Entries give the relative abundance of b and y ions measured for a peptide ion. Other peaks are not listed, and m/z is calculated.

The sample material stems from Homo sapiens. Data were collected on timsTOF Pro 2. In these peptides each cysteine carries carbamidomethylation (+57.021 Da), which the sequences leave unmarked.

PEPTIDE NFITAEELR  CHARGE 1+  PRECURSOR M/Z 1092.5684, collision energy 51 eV
{375.203, 98} b3
{417.246, 94} y3
{476.250, 97} b4
{546.288, 63} y4
{617.325, 100} y5
{676.330, 88} b6
{805.373, 36} b7

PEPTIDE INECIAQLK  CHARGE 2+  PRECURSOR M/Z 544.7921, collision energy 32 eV
{357.177, 45} b3
{388.255, 100} y3
{459.293, 24} y4
{572.377, 25} y5
{732.407, 39} y6
{829.387, 39} b7
{861.450, 25} y7
{975.493, 61} y8

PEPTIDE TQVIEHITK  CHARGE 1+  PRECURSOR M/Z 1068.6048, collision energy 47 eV
{230.114, 12} b2
{498.303, 18} y4
{571.309, 13} b5
{627.346, 18} y5
{708.367, 17} b6
{740.430, 37} y6
{821.452, 15} b7
{839.499, 100} y7

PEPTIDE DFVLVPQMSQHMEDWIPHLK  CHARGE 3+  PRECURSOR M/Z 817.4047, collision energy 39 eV
{263.103, 65} b2
{362.171, 47} b3
{397.256, 57} y3
{475.255, 83} b4
{494.309, 64} y4
{574.324, 48} b5
{607.393, 100} y5
{793.472, 76} y6
{908.499, 17} y7
{938.945, 65} y15^2+
{1045.021, 36} y17^2+
{1168.582, 43} y9
{1305.641, 34} y10

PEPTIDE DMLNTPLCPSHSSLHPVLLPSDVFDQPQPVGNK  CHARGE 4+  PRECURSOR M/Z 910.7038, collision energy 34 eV
{318.177, 58} y3
{360.159, 76} b3
{434.238, 86} y8^2+
{474.202, 55} b4
{491.751, 73} y9^2+
{514.298, 100} y5
{565.285, 69} y10^2+
{575.249, 62} b5
{614.820, 50} y11^2+
{642.357, 63} y6
{739.410, 78} y7
{845.887, 73} b15^2+
{867.468, 44} y8
{877.460, 56} y16^2+
{982.495, 22} y9
{1000.490, 65} b18^2+
{1057.032, 42} b19^2+
{1206.588, 35} b22^2+
{1256.122, 89} b23^2+
{1256.153, 62} y23^2+
{1329.656, 29} b24^2+

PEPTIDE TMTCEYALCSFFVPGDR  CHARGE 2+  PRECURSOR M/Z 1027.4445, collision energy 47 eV
{334.143, 12} b3
{444.220, 100} y4
{543.289, 31} y5
{623.216, 20} b5
{690.357, 24} y6
{857.317, 21} b7
{924.457, 16} y8
{1084.488, 17} y9
{1130.432, 12} b9
{1197.572, 2} y10
{1268.609, 13} y11
{1431.673, 7} y12
{1511.600, 17} b12

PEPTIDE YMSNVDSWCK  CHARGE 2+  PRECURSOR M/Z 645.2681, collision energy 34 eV
{295.111, 67} b2
{307.143, 60} y2
{382.143, 42} b3
{493.223, 35} y3
{580.255, 26} y4
{595.254, 64} b5
{695.282, 85} y5
{710.281, 45} b6
{794.350, 54} y6
{995.425, 100} y8
{1126.466, 10} y9

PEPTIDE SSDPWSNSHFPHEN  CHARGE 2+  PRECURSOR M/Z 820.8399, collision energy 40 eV
{290.098, 64} b3
{399.162, 41} y3
{496.215, 55} y4
{643.283, 56} y5
{660.262, 37} b6
{774.305, 100} b7
{780.342, 36} y6
{867.374, 11} y7
{981.417, 18} y8
{1068.449, 26} y9
{1254.529, 39} y10
{1351.581, 37} y11

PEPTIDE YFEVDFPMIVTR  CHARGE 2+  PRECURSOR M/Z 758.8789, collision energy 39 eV
{311.139, 29} b2
{375.235, 15} y3
{440.182, 62} b3
{488.319, 41} y4
{539.250, 24} b4
{619.360, 27} y5
{654.277, 44} b5
{716.412, 58} y6
{801.345, 26} b6
{863.481, 100} y7
{978.508, 52} y8
{1077.576, 40} y9
{1142.523, 29} b9
{1206.619, 19} y10

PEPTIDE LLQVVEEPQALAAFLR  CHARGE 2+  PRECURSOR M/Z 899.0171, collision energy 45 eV
{227.175, 7} b2
{355.234, 40} b3
{435.271, 8} y3
{454.302, 35} b4
{506.309, 16} y4
{553.371, 29} b5
{577.346, 21} y5
{682.413, 17} b6
{690.430, 4} y6
{761.467, 16} y7
{811.456, 14} b7
{889.525, 5} y8
{908.509, 6} b8
{986.578, 100} y9
{1036.567, 2} b9
{1107.604, 3} b10
{1115.621, 19} y10
{1220.688, 5} b11
{1244.663, 30} y11
{1291.726, 5} b12
{1343.732, 17} y12
{1442.800, 11} y13
{1570.859, 4} y14

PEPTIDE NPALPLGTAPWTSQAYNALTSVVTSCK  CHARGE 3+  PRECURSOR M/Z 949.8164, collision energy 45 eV
{396.224, 90} b4
{495.223, 76} y4
{497.766, 100} y9^2+
{594.292, 40} y5
{764.430, 48} b8
{780.392, 74} y7
{881.440, 44} y8
{994.524, 34} y9
{1065.561, 16} y10
{1179.604, 33} y11
{1226.612, 55} y23^2+
{1342.667, 31} y12

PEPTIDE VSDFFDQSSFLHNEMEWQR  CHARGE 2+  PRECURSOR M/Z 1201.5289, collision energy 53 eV
{489.257, 78} y3
{749.340, 47} y5
{878.383, 56} y6
{992.425, 100} y7
{1129.484, 44} y8
{1242.568, 18} y9